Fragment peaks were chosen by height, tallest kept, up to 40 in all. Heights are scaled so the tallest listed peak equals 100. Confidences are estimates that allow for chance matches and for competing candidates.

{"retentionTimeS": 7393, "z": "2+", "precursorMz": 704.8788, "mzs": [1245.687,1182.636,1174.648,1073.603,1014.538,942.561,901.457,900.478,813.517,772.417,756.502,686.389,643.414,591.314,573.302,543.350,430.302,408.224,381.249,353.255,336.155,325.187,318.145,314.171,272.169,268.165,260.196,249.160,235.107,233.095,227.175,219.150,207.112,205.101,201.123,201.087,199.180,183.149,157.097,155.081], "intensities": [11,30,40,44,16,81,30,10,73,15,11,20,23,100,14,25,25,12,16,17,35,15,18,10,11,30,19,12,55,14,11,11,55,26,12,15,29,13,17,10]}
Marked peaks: y2 +IK = 260.196, y4 +GL = 430.302, y6 +NV = 643.414, y7 +L = 756.502, y8 +G = 813.517, y9 +E = 942.561, y10 +M = 1073.603, y11 +T = 1174.648, y12 +A = 1245.687, b2 +YA = 235.107, b3 +T = 336.155, b3-H2O = 318.145, a2 = 207.112, int. VG = 157.097, int. LI-CO = 199.180, int. TM-CO = 205.101, int. LI = 227.175, int. TM = 233.095
What it could be:
1. YATMEGLNVGLIK (99%)
Mass error: -0.1 ppm | Intensity explained: 57% | Backbone bonds with an ion: 9 of 12 | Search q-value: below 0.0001 | Protein: Ferredoxin oxidoreductase alpha subunit (forA2, O67229) | Measured neutral mass: 1407.743 Da | Residues whose order the peaks leave open: N8-V9, G10-L11, I12-K13

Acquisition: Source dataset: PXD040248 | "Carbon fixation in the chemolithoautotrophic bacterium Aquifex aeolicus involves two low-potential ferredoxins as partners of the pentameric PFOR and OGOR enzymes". Biological source: Aquifex aeolicus. Sample conditions: strain: VF5; material: cells; medium: SME mineral medium with thiosulfate under H2/CO2; time: late exponential phase; extract: total protein extract (5% SDS), S-Trap digestion. Digestion was done with trypsin. Run on Q Exactive, fragmented with HCD.